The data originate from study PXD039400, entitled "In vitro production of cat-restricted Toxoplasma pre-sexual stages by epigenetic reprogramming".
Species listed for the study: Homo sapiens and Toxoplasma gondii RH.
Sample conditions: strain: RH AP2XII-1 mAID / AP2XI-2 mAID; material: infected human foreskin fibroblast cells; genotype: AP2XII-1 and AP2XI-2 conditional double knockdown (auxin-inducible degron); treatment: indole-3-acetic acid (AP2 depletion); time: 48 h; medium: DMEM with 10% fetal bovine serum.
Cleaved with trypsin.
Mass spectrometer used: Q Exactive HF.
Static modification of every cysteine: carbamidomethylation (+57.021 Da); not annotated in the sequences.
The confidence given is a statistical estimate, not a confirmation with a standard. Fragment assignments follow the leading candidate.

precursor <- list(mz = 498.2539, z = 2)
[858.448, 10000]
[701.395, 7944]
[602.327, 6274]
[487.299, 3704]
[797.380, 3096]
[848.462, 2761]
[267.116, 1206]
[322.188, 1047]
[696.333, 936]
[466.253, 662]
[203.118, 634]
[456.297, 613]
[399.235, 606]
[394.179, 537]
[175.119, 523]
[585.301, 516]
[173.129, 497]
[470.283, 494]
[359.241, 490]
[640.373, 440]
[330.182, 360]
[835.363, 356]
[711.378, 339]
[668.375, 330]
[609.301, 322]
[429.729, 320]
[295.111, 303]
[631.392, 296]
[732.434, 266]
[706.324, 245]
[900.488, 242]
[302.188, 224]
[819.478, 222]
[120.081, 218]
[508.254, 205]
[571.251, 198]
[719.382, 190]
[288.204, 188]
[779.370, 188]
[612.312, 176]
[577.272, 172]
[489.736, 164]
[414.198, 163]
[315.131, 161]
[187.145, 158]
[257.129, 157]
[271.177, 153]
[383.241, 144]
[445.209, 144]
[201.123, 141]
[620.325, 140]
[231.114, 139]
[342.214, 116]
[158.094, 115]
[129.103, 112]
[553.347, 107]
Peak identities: 120.081: immonium F, 158.094: y1-NH3, 175.119: y1, 231.114: b2-CH4SO, 267.116: a2, 271.177: y2-NH3, 288.204: y2, 295.111: b2, 315.131: int(DQA), 330.182: b3-CH4SO, 342.214: y3-NH3, 359.241: y3, 394.179: b3, 414.198: int(VDQA), 445.209: b4-CH4SO, 466.253: p-CH4SO 2+, 487.299: y4, 489.736: p-NH3 2+, 585.301: y5-NH3, 602.327: y5, 701.395: y6, 848.462: y7
Top candidate: M[Oxidation]FVDQAIR 99%
PTMs: oxidation on M1
Formula: C43H70N12O13S
Precursor mass error: +2.7 ppm
Explained intensity: 53%
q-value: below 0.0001